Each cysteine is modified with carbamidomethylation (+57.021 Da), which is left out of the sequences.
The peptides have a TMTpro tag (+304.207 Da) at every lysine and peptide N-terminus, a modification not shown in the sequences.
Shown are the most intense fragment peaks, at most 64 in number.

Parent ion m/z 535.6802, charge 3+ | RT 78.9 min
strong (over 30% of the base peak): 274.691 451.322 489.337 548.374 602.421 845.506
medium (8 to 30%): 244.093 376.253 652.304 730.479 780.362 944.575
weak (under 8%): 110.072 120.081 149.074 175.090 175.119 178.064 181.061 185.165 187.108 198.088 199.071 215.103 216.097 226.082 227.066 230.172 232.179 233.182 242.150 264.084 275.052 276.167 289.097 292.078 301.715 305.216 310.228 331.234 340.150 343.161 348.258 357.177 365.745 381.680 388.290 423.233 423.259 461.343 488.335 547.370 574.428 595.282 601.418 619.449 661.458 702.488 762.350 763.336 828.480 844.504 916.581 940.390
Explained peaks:
451.322 y1
548.374 y2
274.691 y2++
661.458 y3
331.234 y3++
376.253 b1
489.337 b2
602.421 b3
730.479 b4
845.506 b5
944.575 b6
828.480 b5-NH3
348.258 a1
461.343 a2
574.428 a3
702.488 a4
916.581 a6
187.108 internal DV-CO
215.103 internal DV
216.097 internal QD-CO
242.150 internal LQ
244.093 internal QD
343.161 internal QDV
357.177 internal LQD
305.216 whole tag
Likeliest peptide: ALLQDVLPK
Estimated confidence: secure
Competing matches: none
Elemental formula: C62[13C]14H131N13[15N]4O19 | Backbone bonds with an ion: 8 of 8 | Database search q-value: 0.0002 | Protein: Carbohydrate sulfotransferase 14 (CHST14, Q8NCH0) | Position in protein: 346-354 | Taxon: Homo sapiens | Observed mass: 1604.019 Da | Order taken from the database: none

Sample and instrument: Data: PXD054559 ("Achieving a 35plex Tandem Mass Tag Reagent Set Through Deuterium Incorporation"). Sampled organism(s): Homo sapiens. Experimental condition: material: cells. Enzyme: trypsin. Acquired with HCD fragmentation.